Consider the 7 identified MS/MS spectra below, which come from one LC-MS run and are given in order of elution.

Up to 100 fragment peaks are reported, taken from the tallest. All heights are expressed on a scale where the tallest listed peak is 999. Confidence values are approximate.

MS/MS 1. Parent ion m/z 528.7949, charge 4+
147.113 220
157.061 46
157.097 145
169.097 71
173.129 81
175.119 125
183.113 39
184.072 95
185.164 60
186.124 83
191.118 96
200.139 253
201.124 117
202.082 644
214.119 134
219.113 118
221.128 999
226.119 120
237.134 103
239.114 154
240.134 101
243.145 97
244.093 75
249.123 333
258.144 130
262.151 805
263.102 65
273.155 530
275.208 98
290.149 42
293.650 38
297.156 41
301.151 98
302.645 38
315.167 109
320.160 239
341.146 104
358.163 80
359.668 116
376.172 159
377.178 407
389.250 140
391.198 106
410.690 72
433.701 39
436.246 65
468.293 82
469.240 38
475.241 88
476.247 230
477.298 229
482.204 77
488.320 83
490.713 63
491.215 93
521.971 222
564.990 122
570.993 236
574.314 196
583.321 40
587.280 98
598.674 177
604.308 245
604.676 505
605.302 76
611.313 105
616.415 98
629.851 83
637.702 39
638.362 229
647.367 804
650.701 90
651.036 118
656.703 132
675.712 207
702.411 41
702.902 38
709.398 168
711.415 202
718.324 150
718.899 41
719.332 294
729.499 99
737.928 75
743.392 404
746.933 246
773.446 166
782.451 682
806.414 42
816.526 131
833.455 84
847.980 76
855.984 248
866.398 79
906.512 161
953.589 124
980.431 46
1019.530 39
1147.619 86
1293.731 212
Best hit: SGGVTFAAKPQDHSLKVNKK, probability 0.99
Elemental formula: C93H154N28O28
Monoisotopic mass: 2111.1487 Da
Explained intensity: 49%
Organism: Aliivibrio salmonicida
Precursor neutral mass: 2111.150 Da
Annotation:
mz,ion
147.113,y1
184.072,b3-H2O
202.082,b3
214.119,GGV internal
240.134,GVT-H2O internal
258.144,GVT internal
273.155,a4
275.208,y2
290.149,FAA internal
301.151,b4
315.167,GGVT internal
320.160,TFA internal
341.146,PQD internal
389.250,y3
391.198,TFAA internal
468.293,y8-H2O 2+
469.240,KPQD internal
477.298,y8 2+
488.320,y4
521.971,y14 3+
570.993,y15 3+
604.676,y16 3+
616.415,y5
637.702,y17 3+
638.362,y11-H2O 2+
647.367,y11 2+
656.703,y18 3+
675.712,y19 3+
702.411,y12-H2O 2+
702.902,y12-NH3 2+
711.415,y12 2+
729.499,y6
737.928,y13-H2O 2+
746.933,y13 2+
773.446,y14-H2O 2+
782.451,y14 2+
816.526,y7
855.984,y15 2+
906.512,y16 2+
953.589,y8
1293.731,y11
Probable co-eluting peptide: THHVENFDQVDSR [z=3] - y1 175.119, b2 239.114, y2 262.151, b3 376.172, y3 377.178, b4 475.241, y4 476.247, y5 604.308, b6 718.324, y6 719.332, y7 866.398

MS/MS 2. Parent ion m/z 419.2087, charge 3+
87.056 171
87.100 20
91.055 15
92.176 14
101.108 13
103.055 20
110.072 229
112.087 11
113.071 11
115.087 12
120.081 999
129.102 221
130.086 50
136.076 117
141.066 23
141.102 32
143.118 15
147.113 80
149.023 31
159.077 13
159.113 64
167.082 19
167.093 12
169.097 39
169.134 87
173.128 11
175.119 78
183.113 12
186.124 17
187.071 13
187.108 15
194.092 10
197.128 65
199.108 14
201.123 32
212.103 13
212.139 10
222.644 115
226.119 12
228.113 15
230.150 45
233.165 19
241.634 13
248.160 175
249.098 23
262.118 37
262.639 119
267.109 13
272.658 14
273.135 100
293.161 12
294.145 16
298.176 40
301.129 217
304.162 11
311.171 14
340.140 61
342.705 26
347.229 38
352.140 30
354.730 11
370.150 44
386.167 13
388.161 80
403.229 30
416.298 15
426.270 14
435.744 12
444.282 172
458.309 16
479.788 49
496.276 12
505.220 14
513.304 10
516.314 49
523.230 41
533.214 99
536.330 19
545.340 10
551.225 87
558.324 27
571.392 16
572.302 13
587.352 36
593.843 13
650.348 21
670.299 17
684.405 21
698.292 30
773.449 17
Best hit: HYSYFNPVTK, probability 0.99
Elemental formula: C60H82N14O16
Monoisotopic mass: 1254.6033 Da
Explained intensity: 73%
Organism: Aliivibrio salmonicida
Precursor neutral mass: 1254.604 Da
Annotation:
mz,ion
87.056,N immonium
101.108,K immonium
110.072,H immonium
120.081,F immonium
129.102,y1-H2O
130.086,y1-NH3
136.076,Y immonium
147.113,y1
169.134,PV-CO internal
173.128,VT-CO internal
183.113,VT-H2O internal
197.128,PV internal
201.123,VT internal
212.103,NP internal
222.644,y4 2+
230.150,y2-H2O
248.160,y2
262.118,FN internal
267.109,b4-H2O 2+
273.135,a2
298.176,PVT internal
301.129,b2
311.171,NPV internal
347.229,y3
370.150,b3-H2O
388.161,b3
426.270,y4-H2O
444.282,y4
523.230,a4
533.214,b4-H2O
551.225,b4
558.324,y5
670.299,a5
698.292,b5

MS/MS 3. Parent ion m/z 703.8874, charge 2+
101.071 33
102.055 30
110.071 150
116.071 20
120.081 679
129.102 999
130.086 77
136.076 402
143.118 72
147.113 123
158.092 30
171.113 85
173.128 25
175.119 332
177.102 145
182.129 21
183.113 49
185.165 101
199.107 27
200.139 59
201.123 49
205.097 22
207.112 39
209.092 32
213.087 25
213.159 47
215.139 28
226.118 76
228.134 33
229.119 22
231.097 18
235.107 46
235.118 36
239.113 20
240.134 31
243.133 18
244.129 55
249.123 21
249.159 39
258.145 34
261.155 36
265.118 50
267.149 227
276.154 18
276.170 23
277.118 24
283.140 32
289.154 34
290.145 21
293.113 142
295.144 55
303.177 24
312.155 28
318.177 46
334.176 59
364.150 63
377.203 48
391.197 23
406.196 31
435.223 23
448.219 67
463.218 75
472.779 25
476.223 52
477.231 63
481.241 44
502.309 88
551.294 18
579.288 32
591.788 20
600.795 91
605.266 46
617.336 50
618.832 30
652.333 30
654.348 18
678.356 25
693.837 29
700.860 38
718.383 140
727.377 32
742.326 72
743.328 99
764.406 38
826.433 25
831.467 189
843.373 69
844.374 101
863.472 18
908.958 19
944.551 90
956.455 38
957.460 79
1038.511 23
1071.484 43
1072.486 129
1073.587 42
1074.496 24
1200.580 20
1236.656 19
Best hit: VAYEILTDAQKR, probability 0.99
Elemental formula: C62H103N17O20
Monoisotopic mass: 1405.7565 Da
Explained intensity: 27%
Organism: Aliivibrio salmonicida
Precursor neutral mass: 1405.760 Da
Annotation:
mz,ion
101.071,Q immonium
102.055,E immonium
136.076,Y immonium
143.118,a2
158.092,y1-NH3
171.113,b2
175.119,y1
334.176,b3
364.150,AYE internal
406.196,YEI internal
435.223,a4
463.218,b4
472.779,y8 2+
477.231,AYEI internal
502.309,y4
617.336,y5
618.832,y10 2+
654.348,y11 2+
718.383,y6
831.467,y7
944.551,y8
1073.587,y9
1236.656,y10
Probable co-eluting peptide: GFKDLTHEWDR [z=2] - b2 205.097, y2 290.145, b4 448.219, y3 476.223, y4 605.266, y5 742.326, y6 843.373, y7 956.455, y8 1071.484

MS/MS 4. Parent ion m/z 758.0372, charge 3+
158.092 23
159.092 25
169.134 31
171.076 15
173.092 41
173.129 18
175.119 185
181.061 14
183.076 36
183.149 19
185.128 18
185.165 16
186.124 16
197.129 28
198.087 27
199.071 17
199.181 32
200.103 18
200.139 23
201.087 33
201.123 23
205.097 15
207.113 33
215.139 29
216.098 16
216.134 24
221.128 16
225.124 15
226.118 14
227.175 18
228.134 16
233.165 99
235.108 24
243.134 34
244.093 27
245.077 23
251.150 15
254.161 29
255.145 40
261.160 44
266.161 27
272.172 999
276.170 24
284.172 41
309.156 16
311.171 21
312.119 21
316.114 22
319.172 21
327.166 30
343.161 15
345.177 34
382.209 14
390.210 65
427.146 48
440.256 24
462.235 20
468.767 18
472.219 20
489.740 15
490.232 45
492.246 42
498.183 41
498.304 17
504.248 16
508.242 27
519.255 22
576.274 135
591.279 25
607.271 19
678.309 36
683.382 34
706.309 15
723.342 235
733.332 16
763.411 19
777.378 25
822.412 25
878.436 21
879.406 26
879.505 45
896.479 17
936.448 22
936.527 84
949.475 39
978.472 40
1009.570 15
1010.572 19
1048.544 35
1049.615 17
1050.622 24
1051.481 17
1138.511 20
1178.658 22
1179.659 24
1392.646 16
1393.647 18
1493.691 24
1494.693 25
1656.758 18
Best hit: ESKYTSWDQVVADFKTDPR, probability 0.99
Elemental formula: C101H150N26O34
Monoisotopic mass: 2271.0808 Da
Explained intensity: 47%
Organism: Aliivibrio salmonicida
Precursor neutral mass: 2271.090 Da
Annotation:
mz,ion
158.092,y1-NH3
159.092,W immonium
173.092,b3 2+
175.119,y1
199.071,b2-H2O
200.139,QV-CO internal
216.098,DQ-CO internal
216.134,SK internal
228.134,QV internal
244.093,DQ internal
254.161,y2-H2O
255.145,y2-NH3
272.172,y2
276.170,FK internal
327.166,b3-H2O
343.161,DQV internal
345.177,b3
382.209,y6 2+
462.235,ADFK internal
490.232,b4-H2O
492.246,DFKT internal
508.242,b4
591.279,b5-H2O
678.309,b6-H2O
763.411,y6
878.436,y7
949.475,y8
1048.544,y9
1656.758,b14
Probable co-eluting peptide: EAEDAIKDM[+15.9949]LSDNVFGEAGSR [z=3] - b2 201.087, y3 319.172, y4 390.210, y5 519.255, y6 576.274, y7 723.342, y8 822.412, y9 936.448, y10 1051.481, y11 1138.511

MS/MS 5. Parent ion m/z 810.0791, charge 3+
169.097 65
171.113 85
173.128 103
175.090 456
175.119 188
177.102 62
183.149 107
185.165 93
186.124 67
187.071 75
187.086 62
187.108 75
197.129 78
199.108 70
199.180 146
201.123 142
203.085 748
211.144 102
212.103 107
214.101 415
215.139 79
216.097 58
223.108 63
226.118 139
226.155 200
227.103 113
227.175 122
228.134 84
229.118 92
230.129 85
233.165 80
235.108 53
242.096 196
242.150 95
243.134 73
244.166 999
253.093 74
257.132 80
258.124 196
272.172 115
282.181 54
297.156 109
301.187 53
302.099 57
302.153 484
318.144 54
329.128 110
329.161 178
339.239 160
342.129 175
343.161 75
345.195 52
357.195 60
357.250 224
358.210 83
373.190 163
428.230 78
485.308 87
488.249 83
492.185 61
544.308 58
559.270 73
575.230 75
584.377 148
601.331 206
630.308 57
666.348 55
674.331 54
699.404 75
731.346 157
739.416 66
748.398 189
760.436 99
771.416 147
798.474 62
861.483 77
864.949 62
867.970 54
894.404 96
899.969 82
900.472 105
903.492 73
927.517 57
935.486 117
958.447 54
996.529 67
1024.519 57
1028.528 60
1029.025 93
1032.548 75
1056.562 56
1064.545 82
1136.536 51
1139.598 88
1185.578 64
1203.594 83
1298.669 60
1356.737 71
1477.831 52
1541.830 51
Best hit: AMVAWAAGEPLKM[+15.9949]EEVDVQLPK, probability 0.99
Elemental formula: C108H174N26O33S2
Monoisotopic mass: 2427.2178 Da
Explained intensity: 48%
Organism: Aliivibrio salmonicida
Precursor neutral mass: 2427.215 Da
Annotation:
mz,ion
175.090,a2
203.085,b2
226.155,y2-H2O
244.166,y2
302.153,b3
329.161,AWA internal
339.239,y3-H2O
343.161,DVQ internal
345.195,a4
357.195,VAW internal
357.250,y3
373.190,b4
428.230,VAWA internal
485.308,y4
559.270,b5
584.377,y5
630.308,b6
666.348,y11 2+
699.404,y6
739.416,y13-CH4SO 2+
771.416,y13 2+
798.474,y7
867.970,y16-CH4SO 2+
899.969,y16 2+
900.472,y16 2+ isotope
903.492,y17-CH4SO 2+
927.517,y8
935.486,y17 2+
996.529,y18-CH4SO 2+
1028.528,y18 2+
1029.025,y18 2+ isotope
1056.562,y9
1139.598,y10-CH4SO
1185.578,y10-H2O
1203.594,y10
1477.831,y13-CH4SO
1541.830,y13

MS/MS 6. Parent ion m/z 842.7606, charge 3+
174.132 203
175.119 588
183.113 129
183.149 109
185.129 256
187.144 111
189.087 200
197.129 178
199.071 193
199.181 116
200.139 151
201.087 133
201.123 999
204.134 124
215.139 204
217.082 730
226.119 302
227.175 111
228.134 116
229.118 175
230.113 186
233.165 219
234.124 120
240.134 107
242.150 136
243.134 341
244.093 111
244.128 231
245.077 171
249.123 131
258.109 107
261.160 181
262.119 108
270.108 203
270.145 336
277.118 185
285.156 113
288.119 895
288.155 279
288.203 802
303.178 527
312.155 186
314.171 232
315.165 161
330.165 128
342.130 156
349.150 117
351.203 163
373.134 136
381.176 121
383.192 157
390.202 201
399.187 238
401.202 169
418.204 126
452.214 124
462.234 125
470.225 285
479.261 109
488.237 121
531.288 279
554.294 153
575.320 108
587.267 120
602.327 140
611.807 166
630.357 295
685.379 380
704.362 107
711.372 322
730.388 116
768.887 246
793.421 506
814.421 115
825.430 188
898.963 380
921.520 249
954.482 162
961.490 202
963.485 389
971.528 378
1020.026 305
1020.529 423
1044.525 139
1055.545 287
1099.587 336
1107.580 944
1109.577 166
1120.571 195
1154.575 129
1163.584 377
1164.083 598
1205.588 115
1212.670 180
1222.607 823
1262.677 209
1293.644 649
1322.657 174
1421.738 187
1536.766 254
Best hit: SLSEALEFIDKADGEKYVNEIR, probability 0.99
Elemental formula: C111H176N28O39
Monoisotopic mass: 2525.2649 Da
Explained intensity: 71%
Organism: Aliivibrio salmonicida
Precursor neutral mass: 2525.260 Da
Annotation:
mz,ion
175.119,y1
183.113,b2-H2O
185.129,AL internal
189.087,SE-CO internal
199.071,SE-H2O internal
200.139,KA internal
201.087,EA internal
201.123,b2
215.139,LE-CO internal
217.082,SE internal
229.118,ID internal
233.165,FI-CO internal
243.134,LE internal
244.093,NE internal
244.128,DK internal
249.123,EF-CO internal
261.160,FI internal
270.108,SEA-H2O internal
270.145,b3-H2O
277.118,EF internal
288.119,SEA internal
288.155,b3
288.203,y2
312.155,LSE-H2O internal
314.171,EAL internal
315.165,DKA internal
330.165,LSE internal
373.134,ADGE internal
390.202,LEF internal
399.187,b4-H2O
401.202,LSEA internal
470.225,b5-H2O
488.237,b5
531.288,y4
554.294,y9 2+
611.807,y10 2+
630.357,y5
711.372,y12 2+
768.887,y13 2+
793.421,y6
825.430,y14 2+
898.963,y15 2+
921.520,y7
954.482,y16-H2O 2+
963.485,y16 2+
1020.026,y17 2+
1020.529,y17 2+ isotope
1055.545,y18 2+
1107.580,y9
1154.575,y20-H2O 2+
1163.584,y20 2+
1164.083,y20 2+ isotope
1205.588,y10-NH3
1222.607,y10
1293.644,y11
1421.738,y12
1536.766,y13

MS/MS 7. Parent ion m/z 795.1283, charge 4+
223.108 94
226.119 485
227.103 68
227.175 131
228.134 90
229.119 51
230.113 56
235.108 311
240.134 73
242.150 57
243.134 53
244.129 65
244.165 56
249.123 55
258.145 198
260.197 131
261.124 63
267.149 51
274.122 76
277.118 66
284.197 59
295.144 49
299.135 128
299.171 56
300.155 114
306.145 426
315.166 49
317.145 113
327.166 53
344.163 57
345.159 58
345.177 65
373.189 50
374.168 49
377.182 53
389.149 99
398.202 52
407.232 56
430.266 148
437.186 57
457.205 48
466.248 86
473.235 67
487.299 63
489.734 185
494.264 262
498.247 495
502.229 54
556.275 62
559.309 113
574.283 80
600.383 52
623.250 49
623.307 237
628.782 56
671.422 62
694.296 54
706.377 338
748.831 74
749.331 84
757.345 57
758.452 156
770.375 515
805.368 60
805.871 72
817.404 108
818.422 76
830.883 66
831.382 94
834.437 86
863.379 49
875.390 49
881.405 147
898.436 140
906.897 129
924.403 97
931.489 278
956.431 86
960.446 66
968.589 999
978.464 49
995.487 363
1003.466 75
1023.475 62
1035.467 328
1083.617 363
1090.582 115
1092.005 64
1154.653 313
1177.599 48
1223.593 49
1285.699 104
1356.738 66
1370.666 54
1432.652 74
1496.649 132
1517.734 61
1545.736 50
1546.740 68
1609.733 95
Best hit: SAVSGATPVM[+15.9949]KDSEHFFFDLPQFESM[+15.9949]LK, probability 0.99
Elemental formula: C143H213N33O45S2
Monoisotopic mass: 3176.4835 Da
Explained intensity: 50%
Organism: Aliivibrio salmonicida
Precursor neutral mass: 3176.484 Da
Annotation:
mz,ion
226.119,VSG-H2O internal
230.113,GAT internal
240.134,b3-H2O
244.129,VSG internal
258.145,b3
260.197,y2
315.166,AVSG internal
317.145,SGAT internal
327.166,b4-H2O
344.163,PVM[+15.9949] internal
345.177,b4
373.189,PQF internal
377.182,y6-NH3 2+
407.232,y3
430.266,y4-CH4SO
466.248,y8-CH4SO 2+
473.235,b6
489.734,y8-NH3 2+
494.264,y4
498.247,y8 2+
502.229,PQFE internal
556.275,b7-H2O
559.309,y5-CH4SO
574.283,b7
623.307,y5
706.377,y6-CH4SO
748.831,b15-NH3 2+
749.331,b15-NH3 2+ isotope
757.345,b15 2+
770.375,y6
830.883,b16 2+
831.382,b16 2+ isotope
834.437,y7-CH4SO
881.405,y7-NH3
898.436,y7
931.489,y8-CH4SO
978.464,y8-NH3
995.487,y8
1035.467,b19 2+
1092.005,b20 2+
1223.593,y10
1370.666,y11
1517.734,y12
1545.736,y27 2+

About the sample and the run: The origin of the sample is Aliivibrio salmonicida LFI1238. Conditions of this sample: strain: LFI1238; medium: minimal medium with 1% beta-chitin as sole carbon source; time: mid-exponential phase. Protease used: trypsin. The measurements used Q Exactive as the mass spectrometer and HCD for fragmentation.